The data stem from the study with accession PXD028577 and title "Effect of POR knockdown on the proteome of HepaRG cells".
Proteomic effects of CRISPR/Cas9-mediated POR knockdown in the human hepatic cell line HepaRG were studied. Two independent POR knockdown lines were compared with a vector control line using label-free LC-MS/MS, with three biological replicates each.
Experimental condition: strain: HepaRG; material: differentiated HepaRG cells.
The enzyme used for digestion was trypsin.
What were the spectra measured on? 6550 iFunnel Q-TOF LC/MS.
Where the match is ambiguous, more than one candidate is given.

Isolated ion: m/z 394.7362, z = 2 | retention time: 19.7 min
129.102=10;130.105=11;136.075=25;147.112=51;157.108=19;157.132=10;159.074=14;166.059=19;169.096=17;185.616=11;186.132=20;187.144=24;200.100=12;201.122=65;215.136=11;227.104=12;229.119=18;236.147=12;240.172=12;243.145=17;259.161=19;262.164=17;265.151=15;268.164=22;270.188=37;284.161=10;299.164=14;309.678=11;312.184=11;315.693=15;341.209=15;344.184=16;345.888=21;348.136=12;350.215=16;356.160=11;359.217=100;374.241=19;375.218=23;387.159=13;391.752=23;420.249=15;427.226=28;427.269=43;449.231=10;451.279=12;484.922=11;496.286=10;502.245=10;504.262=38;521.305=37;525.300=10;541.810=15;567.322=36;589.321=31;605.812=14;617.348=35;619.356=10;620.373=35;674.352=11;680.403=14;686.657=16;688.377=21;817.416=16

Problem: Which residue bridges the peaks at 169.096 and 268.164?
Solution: Subtraction gives 99.068, which matches the residue mass of valine (V) (99.068).

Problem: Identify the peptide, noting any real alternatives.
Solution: APVLFNK - 0.95

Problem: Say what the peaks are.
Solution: 129.102 = y1-H2O, 147.112 = y1, 169.096 = b2, 240.172 = a3, 243.145 = y2-H2O, 268.164 = b3, 359.217 = y6(2+), 521.305 = y4, 620.373 = y5

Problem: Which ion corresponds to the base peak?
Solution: What appears at m/z 359.217 is y6(2+), namely the last 6 residues (PVLFNK), charge 2+.

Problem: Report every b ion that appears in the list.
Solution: b2 and b3.